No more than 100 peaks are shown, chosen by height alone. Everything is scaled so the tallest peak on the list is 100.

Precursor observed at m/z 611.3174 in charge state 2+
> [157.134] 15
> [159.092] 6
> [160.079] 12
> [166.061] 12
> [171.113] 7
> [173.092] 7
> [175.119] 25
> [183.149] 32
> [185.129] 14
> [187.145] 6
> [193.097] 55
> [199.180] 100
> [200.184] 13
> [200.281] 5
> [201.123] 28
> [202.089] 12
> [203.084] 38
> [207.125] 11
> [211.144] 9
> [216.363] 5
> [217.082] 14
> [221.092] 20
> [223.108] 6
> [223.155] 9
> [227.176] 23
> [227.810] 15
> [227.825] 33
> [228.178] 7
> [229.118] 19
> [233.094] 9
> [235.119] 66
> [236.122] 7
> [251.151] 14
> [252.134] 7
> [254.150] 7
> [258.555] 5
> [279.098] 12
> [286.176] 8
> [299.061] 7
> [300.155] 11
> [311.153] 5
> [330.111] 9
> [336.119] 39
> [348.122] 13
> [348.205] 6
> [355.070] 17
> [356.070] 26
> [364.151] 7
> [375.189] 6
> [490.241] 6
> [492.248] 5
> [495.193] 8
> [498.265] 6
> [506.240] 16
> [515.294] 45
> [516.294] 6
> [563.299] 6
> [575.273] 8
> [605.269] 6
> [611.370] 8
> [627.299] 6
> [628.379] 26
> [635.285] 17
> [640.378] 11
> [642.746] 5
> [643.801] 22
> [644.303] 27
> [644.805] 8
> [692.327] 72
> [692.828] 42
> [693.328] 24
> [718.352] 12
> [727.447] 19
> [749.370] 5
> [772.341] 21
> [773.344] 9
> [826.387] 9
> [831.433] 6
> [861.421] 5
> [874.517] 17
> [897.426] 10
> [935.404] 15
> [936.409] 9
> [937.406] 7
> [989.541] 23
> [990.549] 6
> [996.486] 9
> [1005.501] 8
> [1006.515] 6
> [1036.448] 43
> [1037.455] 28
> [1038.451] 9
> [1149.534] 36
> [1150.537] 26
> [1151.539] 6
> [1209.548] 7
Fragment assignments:
mz,ion
515.294,y5
628.379,y6
175.119,y1
989.541,y9
727.447,y7
874.517,y8
348.122,b3
233.094,b2
330.111,b3-H2O
495.193,b4
498.265,y5-NH3
990.549,y9 13C
516.294,y5 13C
ID: MTDFVIPSGVR (0.90)
Share of listed intensity explained: 14%
Observed mass: 1220.620 Da
Order not shown by the fragments: M1-T2, P7-V10

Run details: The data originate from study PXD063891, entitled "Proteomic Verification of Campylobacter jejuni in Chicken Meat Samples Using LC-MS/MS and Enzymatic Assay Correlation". The sample: material: bacterial colonies isolated from retail chicken meat; medium: selective agar, microaerobic, 37 °C; extract: whole-cell lysate, in-gel trypsin digest. Proteolysis: trypsin. What were the spectra measured on? Orbitrap Exploris 240.